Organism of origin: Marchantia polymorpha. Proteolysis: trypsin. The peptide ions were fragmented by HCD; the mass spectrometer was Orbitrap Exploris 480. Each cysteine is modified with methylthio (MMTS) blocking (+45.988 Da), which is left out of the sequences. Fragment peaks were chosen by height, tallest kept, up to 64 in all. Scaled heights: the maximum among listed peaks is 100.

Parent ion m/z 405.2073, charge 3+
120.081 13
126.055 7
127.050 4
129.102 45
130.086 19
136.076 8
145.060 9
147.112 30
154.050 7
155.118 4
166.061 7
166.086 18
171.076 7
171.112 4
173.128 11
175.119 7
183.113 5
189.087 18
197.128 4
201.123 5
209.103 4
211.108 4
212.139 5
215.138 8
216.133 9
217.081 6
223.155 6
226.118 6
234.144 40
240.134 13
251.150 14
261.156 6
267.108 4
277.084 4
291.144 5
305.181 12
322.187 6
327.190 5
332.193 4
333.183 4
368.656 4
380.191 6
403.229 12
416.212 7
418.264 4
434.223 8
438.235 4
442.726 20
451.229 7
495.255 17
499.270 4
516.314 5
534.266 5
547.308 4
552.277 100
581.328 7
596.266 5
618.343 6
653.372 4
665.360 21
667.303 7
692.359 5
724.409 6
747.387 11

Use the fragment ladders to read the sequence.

The precursor ion at m/z 405.2073 carries charge 3+, so its neutral mass is 1212.600 Da.

Reading from the C-terminal end, the y series starts at water plus a proton (19.018):
y1 147.112: +128.094 = K
y2 234.144: +87.032 = S
y3 305.181: +71.037 = A
y4 434.223: +129.042 = E
y5 547.308: +113.085 = L/I
y6 618.343: +71.035 = A
y7 747.387: +129.044 = E
Subtracting the last y ion from MH+: 466.22 = a gap of unknown composition

Starting from a proton (1.007), the b series reads from the N-terminus:
b2 217.081: +216.074 = possibly D + T, or E + S
b? 596.266: +379.185 = a gap of unknown composition
b? 667.303: +71.037 = A

Between the cleavages of b 217.081 and y 747.387, by the precursor mass: 250.15 = possibly H + L/I

The steps fix [gap 216.074][gap 250.15]EALEASK, where a mass stands for residues that they leave open. Each L may be isoleucine.

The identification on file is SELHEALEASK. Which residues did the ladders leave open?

216.074: SE, 216.075 by calculation
250.15: LH, 250.143 by calculation
Calculated mass 1212.599 Da; observed 1212.600 Da.

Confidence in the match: almost certain, 99%
Fragment matches: 129.102 = y1-H2O; 130.086 = y1-NH3; 147.112 = y1; 189.087 = a2; 209.103 = y4-NH3^2; 216.133 = y2-H2O; 217.081 = b2; 234.144 = y2; 305.181 = y3; 333.183 = y9^3; 380.191 = ELH internal; 416.212 = y4-H2O; 434.223 = y4; 442.726 = y8^2; 451.229 = LHEA internal; 499.270 = y9^2; 547.308 = y5; 596.266 = b5; 618.343 = y6; 667.303 = b6; 747.387 = y7
Apparently also in the isolation window: VM[Oxidation]ELAHIAANK/3 at m/z 404.88, with 261.156 = y2; 332.193 = y3; 403.229 = y4; 516.314 = y5; 653.372 = y6; 724.409 = y7